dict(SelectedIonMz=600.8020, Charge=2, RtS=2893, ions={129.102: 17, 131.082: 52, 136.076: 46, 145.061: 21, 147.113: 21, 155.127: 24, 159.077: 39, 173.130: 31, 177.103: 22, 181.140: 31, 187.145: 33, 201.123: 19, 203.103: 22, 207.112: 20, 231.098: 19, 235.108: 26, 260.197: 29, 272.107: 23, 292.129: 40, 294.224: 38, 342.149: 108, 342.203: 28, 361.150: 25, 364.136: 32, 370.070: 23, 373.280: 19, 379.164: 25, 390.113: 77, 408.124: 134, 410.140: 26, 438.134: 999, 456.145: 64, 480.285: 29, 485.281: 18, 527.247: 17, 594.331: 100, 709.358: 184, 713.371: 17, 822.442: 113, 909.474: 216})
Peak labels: 181.140: y1 +R(+6), 294.224: y2 +L, 480.285: y4 +GE, 594.331: y5 +N, 709.358: y6 +D, 822.442: y7 +L, 909.474: y8 +S, 145.061: b2 +SG, 292.129: b3 +F, 379.164: b4 +S, 361.150: b4-H2O
Peptide candidates: {"SGFSLDNGELR(+6)": "almost certain"}
Calculated monoisotopic mass: 1199.5878 Da; Mass error: +1.4 ppm; Explained intensity: 29%; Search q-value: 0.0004; Measured neutral mass: 1199.589 Da; Order not shown by the fragments: S1-G2, G8-E9

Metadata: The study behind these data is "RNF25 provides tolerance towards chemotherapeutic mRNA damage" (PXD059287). The sample analysed here came from Homo sapiens. Experimental condition: strain: HAP1; material: cells; dose: 5 µM; time: 4 hours; extract: diGly (ubiquitin remnant) peptide enrichment. Cleavage enzyme: trypsin. Note that the data were acquired on Q Exactive Plus with HCD fragmentation.